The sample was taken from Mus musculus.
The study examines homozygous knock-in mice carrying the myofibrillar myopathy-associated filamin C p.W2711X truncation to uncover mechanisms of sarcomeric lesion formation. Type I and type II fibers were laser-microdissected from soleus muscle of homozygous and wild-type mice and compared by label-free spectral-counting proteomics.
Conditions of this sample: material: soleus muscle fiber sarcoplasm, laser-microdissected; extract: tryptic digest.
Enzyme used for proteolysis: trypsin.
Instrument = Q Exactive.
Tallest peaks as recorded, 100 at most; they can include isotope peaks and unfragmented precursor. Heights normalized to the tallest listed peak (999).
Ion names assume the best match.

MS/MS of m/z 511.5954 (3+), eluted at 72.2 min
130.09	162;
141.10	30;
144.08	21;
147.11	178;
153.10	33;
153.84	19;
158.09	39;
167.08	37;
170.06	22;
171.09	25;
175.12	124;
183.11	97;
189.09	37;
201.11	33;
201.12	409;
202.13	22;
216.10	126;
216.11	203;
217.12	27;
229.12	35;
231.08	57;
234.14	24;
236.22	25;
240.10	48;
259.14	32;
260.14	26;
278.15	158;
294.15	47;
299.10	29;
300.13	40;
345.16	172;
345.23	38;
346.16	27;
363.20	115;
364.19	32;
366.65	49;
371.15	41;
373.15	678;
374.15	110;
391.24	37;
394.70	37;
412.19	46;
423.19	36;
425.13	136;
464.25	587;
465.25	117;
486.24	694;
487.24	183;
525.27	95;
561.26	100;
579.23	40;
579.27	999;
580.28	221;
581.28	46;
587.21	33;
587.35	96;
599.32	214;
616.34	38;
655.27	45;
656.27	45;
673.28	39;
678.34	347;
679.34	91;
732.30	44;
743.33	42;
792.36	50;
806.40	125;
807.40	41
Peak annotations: 158.09 y1-17, 175.12 y1, 189.09 TS internal, 216.11 a1, 217.12 a1 13C, 259.14 y2-17, 345.16 a2, 346.16 a2 13C, 363.20 y3, 373.15 b2, 374.15 b2 13C, 394.70 y7-18^2+, 464.25 y4, 465.25 y4 13C, 486.24 b3, 487.24 b3 13C, 561.26 y5-18, 579.27 y5, 580.28 y5 13C, 581.28 y5 13C2, 599.32 b4, 678.34 y6, 679.34 y6 13C, 806.40 y7, 807.40 y7 13C
Peptide matches:
1. [+57.0215]-WELLQQVDTSTR, 0.75